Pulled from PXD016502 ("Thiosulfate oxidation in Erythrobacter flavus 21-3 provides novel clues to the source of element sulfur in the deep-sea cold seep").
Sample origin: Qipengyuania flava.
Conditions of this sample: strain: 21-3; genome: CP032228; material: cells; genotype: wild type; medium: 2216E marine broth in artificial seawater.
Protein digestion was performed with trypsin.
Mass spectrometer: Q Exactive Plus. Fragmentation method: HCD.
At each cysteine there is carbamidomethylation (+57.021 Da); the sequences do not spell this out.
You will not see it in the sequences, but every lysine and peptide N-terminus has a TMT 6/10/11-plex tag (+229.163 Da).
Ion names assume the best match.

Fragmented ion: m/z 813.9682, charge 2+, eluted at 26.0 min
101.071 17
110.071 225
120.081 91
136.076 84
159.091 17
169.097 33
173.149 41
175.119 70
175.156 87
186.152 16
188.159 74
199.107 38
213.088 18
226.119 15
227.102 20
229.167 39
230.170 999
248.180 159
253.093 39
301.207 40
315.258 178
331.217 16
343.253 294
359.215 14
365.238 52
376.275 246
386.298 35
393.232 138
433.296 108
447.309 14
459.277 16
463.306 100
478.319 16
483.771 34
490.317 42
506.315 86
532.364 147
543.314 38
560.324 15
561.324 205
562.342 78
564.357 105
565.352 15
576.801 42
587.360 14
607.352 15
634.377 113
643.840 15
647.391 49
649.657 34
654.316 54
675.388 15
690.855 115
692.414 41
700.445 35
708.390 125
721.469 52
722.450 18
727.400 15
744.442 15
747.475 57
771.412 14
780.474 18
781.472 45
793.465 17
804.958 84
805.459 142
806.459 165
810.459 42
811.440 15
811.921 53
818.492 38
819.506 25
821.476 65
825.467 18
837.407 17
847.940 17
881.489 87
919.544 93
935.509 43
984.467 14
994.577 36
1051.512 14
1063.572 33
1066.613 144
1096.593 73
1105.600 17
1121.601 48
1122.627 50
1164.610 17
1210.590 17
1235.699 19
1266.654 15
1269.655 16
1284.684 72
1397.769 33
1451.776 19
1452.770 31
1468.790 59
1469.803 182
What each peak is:
101.071	immonium Q
120.081	immonium F
159.091	immonium W
230.170	tag ion
315.258	a1
343.253	b1
376.275	y1
463.306	y2
543.314	b2-H2O
561.324	b2
564.357	y3
675.388	y4-NH3
692.414	y4
708.390	b3
804.958	parent-H2O(2+)
805.459	parent-NH3(2+)
806.459	y5
821.476	b4
919.544	y6
935.509	b5
1063.572	b6
1066.613	y7
1164.610	b7
1266.654	y8-H2O
1284.684	y8
Best candidate: IW[Dioxidation]FLNQTSK - 90%
Modified residues: dioxidation on W2 | Molecular formula: C70[13C]8H121N15[15N]2O20 | Precursor error: +2.2 ppm | Bonds covered: 8 of 8 | Taxon: Qipengyuania flava | Observed mass: 1625.922 Da | Residues whose order the peaks leave open: none